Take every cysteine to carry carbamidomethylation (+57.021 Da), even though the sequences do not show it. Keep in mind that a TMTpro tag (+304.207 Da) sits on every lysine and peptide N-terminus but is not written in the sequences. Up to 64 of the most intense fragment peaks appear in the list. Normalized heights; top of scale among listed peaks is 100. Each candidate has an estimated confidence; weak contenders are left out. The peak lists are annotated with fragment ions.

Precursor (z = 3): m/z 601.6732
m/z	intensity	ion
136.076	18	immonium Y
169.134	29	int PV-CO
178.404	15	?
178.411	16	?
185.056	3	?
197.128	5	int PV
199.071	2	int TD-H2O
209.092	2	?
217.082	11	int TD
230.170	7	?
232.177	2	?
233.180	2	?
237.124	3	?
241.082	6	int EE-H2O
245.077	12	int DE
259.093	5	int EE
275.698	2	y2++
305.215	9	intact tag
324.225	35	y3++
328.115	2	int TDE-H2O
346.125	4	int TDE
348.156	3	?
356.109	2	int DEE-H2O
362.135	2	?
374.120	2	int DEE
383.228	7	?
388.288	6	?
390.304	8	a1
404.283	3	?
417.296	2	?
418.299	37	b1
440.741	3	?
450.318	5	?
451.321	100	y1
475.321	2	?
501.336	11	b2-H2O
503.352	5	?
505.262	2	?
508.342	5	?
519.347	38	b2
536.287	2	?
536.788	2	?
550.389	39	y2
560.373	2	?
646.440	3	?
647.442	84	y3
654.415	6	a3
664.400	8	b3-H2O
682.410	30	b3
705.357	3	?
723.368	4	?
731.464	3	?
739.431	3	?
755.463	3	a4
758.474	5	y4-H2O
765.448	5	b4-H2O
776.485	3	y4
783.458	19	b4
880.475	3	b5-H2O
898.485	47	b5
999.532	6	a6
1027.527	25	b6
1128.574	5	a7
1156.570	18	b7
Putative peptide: ITYTDEEPVK (confidence 99%)
Calculated mass: 1801.9959 Da
Precursor mass error: +1.0 ppm
Explained intensity: 85%
Bond coverage: 9 of 9
Source protein: Heterogeneous nuclear ribonucleoprotein D-like (HNRNPDL, O14979)
Protein positions: 279-288
Precursor neutral mass: 1801.998 Da
Cleavage: one end was not made by the enzyme
Order not shown by the fragments: none

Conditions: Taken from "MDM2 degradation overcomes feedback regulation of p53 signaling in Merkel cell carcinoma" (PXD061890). Material from Homo sapiens was analysed. Proteolysis: trypsin. The peptide ions were fragmented by HCD; the mass spectrometer was Orbitrap Fusion Lumos.